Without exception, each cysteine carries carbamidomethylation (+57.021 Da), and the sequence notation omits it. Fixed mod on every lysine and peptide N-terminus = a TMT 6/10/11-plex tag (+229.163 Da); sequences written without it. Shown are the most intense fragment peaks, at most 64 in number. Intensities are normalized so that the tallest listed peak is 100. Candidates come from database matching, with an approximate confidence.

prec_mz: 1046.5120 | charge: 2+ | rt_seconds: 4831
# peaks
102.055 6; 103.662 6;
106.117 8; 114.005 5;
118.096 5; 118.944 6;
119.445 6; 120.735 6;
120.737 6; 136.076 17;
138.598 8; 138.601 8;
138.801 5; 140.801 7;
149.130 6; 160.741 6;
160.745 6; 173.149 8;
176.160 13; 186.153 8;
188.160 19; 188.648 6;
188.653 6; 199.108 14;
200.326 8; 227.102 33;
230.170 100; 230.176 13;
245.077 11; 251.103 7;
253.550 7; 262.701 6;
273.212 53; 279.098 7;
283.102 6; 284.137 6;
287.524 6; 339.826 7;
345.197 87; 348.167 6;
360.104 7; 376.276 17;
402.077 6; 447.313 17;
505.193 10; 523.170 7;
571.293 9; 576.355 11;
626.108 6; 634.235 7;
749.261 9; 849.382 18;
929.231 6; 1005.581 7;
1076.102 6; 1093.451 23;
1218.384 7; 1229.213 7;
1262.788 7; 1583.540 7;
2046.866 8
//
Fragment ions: 102.055 = imm(E) | 136.076 = imm(Y) | 230.170 = intact tag | 345.197 = b1+ | 360.104 = internal DED | 376.276 = y1+ | 447.313 = y2+ | 505.193 = internal PEYD | 523.170 = internal YDED | 571.293 = b3+ | 576.355 = y3+ | 634.235 = internal PEYDE | 749.261 = internal PEYDED | 849.382 = b5+ | 1093.451 = b7+
Peptide: DPEYDEDYIFEAK - 0.99
Modifications: only the fixed ones
Formula: C90[13C]8H140N16[15N]2O32
Monoisotopic mass: 2091.0090 Da
From protein: 5'-3' exoribonuclease 2 homolog (Rat1, Q9VM71)
Location: 734-746

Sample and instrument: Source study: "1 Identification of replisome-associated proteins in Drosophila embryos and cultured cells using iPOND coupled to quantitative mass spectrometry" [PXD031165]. Source species: Drosophila melanogaster. Enzyme: trypsin. How were the ions fragmented? By HCD.